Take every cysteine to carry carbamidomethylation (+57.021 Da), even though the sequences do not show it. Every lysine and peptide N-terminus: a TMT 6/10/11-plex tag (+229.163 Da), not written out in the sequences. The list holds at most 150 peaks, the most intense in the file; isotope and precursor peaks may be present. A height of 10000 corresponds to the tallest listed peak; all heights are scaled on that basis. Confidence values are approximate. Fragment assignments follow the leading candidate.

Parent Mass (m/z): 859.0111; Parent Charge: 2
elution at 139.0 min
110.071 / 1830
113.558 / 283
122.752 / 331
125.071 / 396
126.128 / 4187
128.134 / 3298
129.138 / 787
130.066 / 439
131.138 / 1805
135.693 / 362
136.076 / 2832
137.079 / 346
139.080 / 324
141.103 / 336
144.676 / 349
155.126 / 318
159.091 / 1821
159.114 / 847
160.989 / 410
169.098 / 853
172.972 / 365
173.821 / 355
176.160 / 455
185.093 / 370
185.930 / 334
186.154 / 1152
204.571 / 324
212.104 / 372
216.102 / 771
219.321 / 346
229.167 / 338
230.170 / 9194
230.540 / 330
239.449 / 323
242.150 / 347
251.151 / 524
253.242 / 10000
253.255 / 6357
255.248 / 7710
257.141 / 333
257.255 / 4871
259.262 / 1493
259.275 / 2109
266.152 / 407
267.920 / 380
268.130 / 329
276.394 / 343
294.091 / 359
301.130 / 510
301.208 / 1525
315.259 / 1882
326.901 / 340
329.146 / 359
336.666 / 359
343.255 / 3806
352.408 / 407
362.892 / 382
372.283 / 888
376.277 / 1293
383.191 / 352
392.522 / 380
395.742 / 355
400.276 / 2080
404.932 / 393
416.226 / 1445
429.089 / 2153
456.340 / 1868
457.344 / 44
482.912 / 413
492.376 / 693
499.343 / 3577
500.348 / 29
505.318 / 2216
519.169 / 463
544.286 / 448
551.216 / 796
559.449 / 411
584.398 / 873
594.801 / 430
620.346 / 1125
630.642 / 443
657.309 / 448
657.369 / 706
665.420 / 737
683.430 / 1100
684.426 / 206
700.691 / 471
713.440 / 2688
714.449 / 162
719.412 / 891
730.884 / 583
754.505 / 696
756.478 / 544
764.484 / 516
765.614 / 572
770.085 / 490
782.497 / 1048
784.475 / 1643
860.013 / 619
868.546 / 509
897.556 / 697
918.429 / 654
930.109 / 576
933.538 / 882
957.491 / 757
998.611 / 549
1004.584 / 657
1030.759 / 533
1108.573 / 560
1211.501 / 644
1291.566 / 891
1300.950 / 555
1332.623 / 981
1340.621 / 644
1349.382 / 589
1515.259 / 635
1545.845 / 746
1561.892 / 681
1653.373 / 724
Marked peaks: 376.277 y1+ +K | 505.318 y2+ +E | 620.346 y3+ +D | 719.412 y4+ +V | 933.538 y6+ +LT | 1004.584 y7+ +A | 343.255 b1+ +L | 456.340 b2+ +L | 584.398 b3+ +Q | 713.440 b4+ +E | 784.475 b5+ +A | 897.556 b6+ +L | 998.611 b7+ +T | 315.259 a1+ | 756.478 a5+ | 230.170 tag ion | 126.128 reporter ion | 128.134 reporter ion | 129.138 reporter ion | 131.138 reporter ion | 457.344 b2+ 13C | 714.449 b4+ 13C
Best hit: LLQEALTVDEK, very strong
Modifications: only the fixed ones | Precursor error: +0.1 ppm | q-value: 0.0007 | Protein: Thymidine phosphorylase (A0A3Q2EFP3) | Location: 421-431 | Taxon: Cyprinodon variegatus | Termini: one end was not made by the enzyme

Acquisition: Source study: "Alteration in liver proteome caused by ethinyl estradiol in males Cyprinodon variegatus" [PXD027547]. The sample comes from Cyprinodon variegatus. Sample details: run type: fraction series; material: liver; sex: male; TMT mix: 5 ethinyl estradiol 100 ng/L pools and 5 solvent control (DMSO) pools; time: 7 days exposure. The peptides result from digestion with trypsin. Acquired on LTQ Orbitrap Elite.